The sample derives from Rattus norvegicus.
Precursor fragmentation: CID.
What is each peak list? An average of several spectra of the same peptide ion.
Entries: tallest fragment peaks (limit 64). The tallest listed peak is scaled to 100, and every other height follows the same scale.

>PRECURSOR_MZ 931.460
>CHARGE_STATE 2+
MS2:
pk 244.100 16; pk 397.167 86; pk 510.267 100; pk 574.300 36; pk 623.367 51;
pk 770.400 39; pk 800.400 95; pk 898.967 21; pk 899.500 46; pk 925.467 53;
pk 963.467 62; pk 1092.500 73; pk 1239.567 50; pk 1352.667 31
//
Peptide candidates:
#1 Q[-17.0265]VWLLFEYPESSGPAR (confidence 90%)
PTMs: cyclisation to pyroglutamate on Q1
Residues whose order the peaks leave open: Q1-L4, P9-E10, S11-R16
Ion assignments:
510.267: b4
574.300: y6
623.367: b5
770.400: b6
800.400: y8
899.500: b7
963.467: y9
1092.500: y10
1239.567: y11
1352.667: y12